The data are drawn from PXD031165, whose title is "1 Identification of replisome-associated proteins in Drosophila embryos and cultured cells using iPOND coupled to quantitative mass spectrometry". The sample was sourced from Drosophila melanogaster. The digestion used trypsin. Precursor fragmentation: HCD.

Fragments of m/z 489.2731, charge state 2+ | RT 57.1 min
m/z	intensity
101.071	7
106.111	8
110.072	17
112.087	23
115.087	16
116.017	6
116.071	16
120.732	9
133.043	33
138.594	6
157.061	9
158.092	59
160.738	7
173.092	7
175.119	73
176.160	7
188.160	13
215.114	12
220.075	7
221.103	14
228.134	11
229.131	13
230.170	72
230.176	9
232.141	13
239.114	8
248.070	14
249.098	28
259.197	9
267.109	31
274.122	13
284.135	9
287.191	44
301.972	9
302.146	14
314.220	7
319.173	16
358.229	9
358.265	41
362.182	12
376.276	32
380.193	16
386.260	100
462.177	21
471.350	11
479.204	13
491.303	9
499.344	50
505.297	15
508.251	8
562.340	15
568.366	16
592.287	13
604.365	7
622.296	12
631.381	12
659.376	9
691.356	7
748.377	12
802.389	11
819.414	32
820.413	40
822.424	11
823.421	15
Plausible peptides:
- (+229.16)-GVLC(+57.02)SGR (confidence 99%)
Modifications: a TMT 6/10/11-plex tag on the N-terminus and carbamidomethylation on C4
Formula: C37[13C]4H73N12[15N]O12S
Monoisotopic mass: 976.5327 Da
Matched intensity: 56%
Bond coverage: 6 of 6
Species: Drosophila melanogaster
Order not fixed by the main ion series: none
Annotation: 112.087 imm(R-NH3) | 133.043 imm(C(cam)) | 158.092 y1-NH3 | 175.119 y1 | 215.114 y2-NH3 | 220.075 internal-C(+57.02)S-CO | 230.170 whole tag | 232.141 y2 | 248.070 internal-C(+57.02)S | 259.197 a1 | 274.122 internal-LC(+57.02) | 287.191 b1 | 302.146 y3-NH3 | 319.173 y3 | 358.265 a2 | 386.260 b2 | 462.177 y4-NH3 | 471.350 a3 | 479.204 y4 | 499.344 b3 | 592.287 y5 | 631.381 a4 | 659.376 b4 | 691.356 y6